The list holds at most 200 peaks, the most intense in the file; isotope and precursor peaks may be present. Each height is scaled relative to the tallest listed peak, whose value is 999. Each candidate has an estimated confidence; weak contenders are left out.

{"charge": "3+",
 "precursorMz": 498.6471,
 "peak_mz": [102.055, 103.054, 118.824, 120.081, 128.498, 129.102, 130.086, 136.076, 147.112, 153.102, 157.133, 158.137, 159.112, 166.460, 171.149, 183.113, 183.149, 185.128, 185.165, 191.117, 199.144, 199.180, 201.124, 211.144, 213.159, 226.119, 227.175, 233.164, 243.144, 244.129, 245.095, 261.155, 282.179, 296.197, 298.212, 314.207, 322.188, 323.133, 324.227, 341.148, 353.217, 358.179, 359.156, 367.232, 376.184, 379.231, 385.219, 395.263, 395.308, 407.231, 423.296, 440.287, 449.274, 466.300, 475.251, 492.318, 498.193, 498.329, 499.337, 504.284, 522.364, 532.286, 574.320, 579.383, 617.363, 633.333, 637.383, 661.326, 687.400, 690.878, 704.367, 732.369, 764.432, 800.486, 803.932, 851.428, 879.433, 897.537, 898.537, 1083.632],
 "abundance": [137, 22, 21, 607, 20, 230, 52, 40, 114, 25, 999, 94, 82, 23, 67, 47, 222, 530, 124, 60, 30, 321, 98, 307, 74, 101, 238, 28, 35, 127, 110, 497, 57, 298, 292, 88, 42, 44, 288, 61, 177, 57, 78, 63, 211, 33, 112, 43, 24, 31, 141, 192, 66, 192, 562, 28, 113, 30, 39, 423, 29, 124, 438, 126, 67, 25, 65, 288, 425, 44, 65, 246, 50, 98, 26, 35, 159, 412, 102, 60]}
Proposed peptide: AILLSVPLLVVDNK
Match confidence: 99%
Mods: none | Formula: C70H124N16O19 | Share of listed intensity explained: 65% | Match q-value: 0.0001 | Protein match: Coatomer subunit alpha (copa, Q6DRK5) | Protein positions: 1031-1044 | Protein's organism: Danio rerio | Neutral mass: 1492.919 Da | Residues the ladder does not order: A1-I2, S5-V6
Fragment assignments:
129.102  y1-H2O
130.086  y1-NH3
147.112  y1
157.133  a2
158.137  a2 isotope
171.149  internal VV-CO
183.113  internal LS-H2O
183.149  internal PL-CO
185.128  b2
185.165  internal LV-CO
199.144  internal VV
199.180  internal IL-CO
201.124  internal LS
211.144  internal PL
213.159  internal LV
227.175  internal IL
243.144  y2-H2O
244.129  y2-NH3
261.155  y2
296.197  internal LLS-H2O
298.212  b3
314.207  internal LLS
324.227  internal PLL
359.156  y3-NH3
376.184  y3
423.296  internal VPLL
449.274  y8^2
475.251  y4
522.364  internal PLLVV
574.320  y5
579.383  b6-H2O
687.400  y6
800.486  y7
897.537  y8
898.537  y8 isotope
1083.632  y10

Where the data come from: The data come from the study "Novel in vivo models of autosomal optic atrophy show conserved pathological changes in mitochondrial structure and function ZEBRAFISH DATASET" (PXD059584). Derived from Danio rerio. The sample: material: larval heads. Peptides were produced with trypsin as the protease. Instrument used: Q Exactive. Note that fragments of known charge are reported as if singly charged.